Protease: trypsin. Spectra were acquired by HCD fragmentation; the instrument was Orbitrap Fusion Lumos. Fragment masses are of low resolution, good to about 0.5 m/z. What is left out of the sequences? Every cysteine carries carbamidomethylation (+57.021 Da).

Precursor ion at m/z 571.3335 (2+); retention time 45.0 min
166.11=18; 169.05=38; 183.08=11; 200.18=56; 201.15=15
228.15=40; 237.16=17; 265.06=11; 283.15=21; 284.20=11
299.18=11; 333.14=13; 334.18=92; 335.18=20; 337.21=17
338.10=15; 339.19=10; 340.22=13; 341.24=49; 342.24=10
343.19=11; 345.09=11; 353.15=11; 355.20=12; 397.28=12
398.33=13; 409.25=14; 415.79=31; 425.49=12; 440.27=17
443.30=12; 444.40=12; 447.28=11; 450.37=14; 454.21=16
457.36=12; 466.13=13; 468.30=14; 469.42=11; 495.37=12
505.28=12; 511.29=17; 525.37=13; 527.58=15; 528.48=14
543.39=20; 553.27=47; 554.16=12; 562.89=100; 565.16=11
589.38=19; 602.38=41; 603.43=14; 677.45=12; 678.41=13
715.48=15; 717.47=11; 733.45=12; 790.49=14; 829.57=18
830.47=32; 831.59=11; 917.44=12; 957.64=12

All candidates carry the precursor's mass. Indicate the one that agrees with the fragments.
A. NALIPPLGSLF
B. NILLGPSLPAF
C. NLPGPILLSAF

B, peptide NILLGPSLPAF.

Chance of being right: 0.99
What each peak is:
| m/z | ion |
|---|---|
| 166.11 | y1 |
| 200.18 | a2 |
| 228.15 | b2 |
| 237.16 | y2 |
| 334.18 | y3 |
| 341.24 | b3 |
| 447.28 | y4 |
| 454.21 | b4 |
| 511.29 | b5 |
| 677.45 | b7-H2O |
| 678.41 | b7-NH3 |
| 790.49 | b8-H2O |